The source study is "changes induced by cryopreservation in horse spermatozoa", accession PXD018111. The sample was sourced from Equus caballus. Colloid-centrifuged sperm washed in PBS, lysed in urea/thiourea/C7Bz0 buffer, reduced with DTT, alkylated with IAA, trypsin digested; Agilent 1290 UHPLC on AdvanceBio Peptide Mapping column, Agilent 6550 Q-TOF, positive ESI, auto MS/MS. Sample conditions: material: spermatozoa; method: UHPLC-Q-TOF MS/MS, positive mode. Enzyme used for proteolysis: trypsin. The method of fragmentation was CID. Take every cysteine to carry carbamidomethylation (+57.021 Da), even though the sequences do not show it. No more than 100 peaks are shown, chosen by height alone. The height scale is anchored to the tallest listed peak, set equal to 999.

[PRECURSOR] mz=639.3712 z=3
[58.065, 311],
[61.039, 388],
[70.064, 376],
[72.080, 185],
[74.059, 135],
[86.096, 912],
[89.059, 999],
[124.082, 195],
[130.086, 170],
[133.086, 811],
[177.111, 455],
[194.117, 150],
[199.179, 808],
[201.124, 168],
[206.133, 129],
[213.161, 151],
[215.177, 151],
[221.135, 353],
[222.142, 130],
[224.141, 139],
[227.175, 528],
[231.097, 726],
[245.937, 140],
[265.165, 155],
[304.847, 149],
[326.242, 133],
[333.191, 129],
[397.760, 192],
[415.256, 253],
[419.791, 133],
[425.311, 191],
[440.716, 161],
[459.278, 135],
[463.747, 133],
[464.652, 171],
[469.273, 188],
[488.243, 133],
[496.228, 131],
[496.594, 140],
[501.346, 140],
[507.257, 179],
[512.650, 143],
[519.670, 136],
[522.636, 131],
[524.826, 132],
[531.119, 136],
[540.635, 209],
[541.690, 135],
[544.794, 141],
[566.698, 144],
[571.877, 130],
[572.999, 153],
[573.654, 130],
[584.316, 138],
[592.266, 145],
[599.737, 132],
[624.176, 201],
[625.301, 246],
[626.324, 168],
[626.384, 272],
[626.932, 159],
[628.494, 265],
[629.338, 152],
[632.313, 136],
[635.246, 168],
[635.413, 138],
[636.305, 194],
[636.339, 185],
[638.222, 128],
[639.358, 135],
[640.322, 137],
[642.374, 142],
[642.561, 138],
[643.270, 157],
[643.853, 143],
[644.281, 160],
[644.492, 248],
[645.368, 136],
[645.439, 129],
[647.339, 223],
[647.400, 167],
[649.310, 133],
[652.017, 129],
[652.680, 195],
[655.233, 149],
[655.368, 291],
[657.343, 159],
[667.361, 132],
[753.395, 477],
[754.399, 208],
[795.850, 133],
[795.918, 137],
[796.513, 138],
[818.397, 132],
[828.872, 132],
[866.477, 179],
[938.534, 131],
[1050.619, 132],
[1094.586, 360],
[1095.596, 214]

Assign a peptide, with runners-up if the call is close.
LIVVSNPVDILSYVAWK [99%]

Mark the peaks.
ion	m/z
immonium P	70.064
immonium V	72.080
y1^2	74.059
immonium L/I	86.096
y1-17	130.086
a2	199.179
b2	227.175
b3	326.242
y2	333.191
b4	425.311
b6	626.384
y6	753.395
y6+i	754.399
y14^2	795.918
y7	866.477
b10	1050.619
y9	1094.586
y9+i	1095.596

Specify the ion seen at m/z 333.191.
The peak at m/z 333.191 is assigned to y2, which represents the last 2 residues (WK), charge 1+.

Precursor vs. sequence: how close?
m/z calculated: 639.3679. Resulting error: +5.2 ppm.